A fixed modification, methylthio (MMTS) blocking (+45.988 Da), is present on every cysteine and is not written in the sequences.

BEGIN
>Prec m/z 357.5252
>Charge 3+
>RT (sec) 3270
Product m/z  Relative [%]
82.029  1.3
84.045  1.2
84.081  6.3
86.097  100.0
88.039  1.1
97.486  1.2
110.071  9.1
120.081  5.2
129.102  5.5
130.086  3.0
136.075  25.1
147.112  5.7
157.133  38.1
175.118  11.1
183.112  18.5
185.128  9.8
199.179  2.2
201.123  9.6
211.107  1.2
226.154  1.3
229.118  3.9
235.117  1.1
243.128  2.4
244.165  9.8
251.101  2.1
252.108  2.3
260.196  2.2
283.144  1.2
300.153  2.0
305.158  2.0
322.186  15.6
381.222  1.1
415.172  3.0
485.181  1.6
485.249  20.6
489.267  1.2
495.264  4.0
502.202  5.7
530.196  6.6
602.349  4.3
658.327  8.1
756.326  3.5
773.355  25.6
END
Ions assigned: 147.112 is y1; 244.165 is y2; 381.222 is y3; 495.264 is y4; 658.327 is y5; 773.355 is y6; 185.128 is b2; 129.102 is y1-H2O; 130.086 is y1-NH3; 226.154 is y2-H2O; 756.326 is y6-NH3; 157.133 is a2; 201.123 is ID-CO internal; 229.118 is ID internal; 235.117 is HP internal; 252.108 is NH internal; 300.153 is AID internal; 415.172 is YNH internal; 530.196 is DYNH internal; 84.081 is imm K-NH3; 86.097 is imm L/I; 88.039 is imm D; 110.071 is imm H; 136.075 is imm Y
Candidate peptides: {"LAIDYNHPK": "99%"}
Modifications: none
Formula: C49H75N13O14
Theoretical neutral mass: 1069.5556 Da
Intensity explained: 74%
Bonds covered: 7 of 8
Species: Saccharomyces cerevisiae
Measured neutral mass: 1069.554 Da

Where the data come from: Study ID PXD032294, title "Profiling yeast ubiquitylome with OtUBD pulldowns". Organism: Saccharomyces cerevisiae. Recorded for this sample: material: whole cell lysate, affinity pulldown eluate; medium: YPD; time: mid-exponential phase. Digestion: trypsin. The instrument in this experiment was Q Exactive.